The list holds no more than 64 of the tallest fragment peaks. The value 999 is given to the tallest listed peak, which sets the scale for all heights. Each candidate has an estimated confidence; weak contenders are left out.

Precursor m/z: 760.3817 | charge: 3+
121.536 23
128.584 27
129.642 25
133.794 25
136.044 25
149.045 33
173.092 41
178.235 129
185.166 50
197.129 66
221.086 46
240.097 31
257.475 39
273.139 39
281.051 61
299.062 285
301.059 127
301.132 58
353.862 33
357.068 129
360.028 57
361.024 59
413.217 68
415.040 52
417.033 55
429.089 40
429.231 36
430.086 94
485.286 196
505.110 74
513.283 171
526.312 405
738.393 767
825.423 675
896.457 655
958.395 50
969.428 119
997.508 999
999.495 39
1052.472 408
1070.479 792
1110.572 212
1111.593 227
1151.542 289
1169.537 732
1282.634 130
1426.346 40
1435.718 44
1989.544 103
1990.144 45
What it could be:
#1 VIYHPDEDTVITASPDHTIR 0.90
Mods: none
Calculated mass: 2278.1230 Da
Cleavages seen: 9 of 19
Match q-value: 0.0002
Neutral mass: 2278.123 Da
Matched peaks: TA internal at 173.092; a2 at 185.166; YH internal at 301.132; y7²⁺ at 413.217; a4 at 485.286; b4 at 513.283; y4 at 526.312; y6 at 738.393; y7 at 825.423; y8 at 896.457; b8 at 969.428; y9 at 997.508; b9-H2O at 1052.472; b9 at 1070.479; b10-H2O at 1151.542; b10 at 1169.537; b11 at 1282.634

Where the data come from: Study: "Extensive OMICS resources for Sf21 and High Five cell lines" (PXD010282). The study's record names Spodoptera frugiperda and Trichoplusia ni. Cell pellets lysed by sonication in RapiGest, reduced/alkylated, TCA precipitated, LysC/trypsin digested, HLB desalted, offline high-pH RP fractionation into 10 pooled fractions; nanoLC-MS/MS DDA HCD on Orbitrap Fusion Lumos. Sample details: strain: High Five; material: cells; extract: tryptic peptides, high pH reversed-phase prefractionated; method: MaxQuant Andromeda peak list, HCD FTMS. Proteins were subjected to digestion with trypsin. Processing: isotope clusters collapsed and converted to charge 1; other peaks left as measured.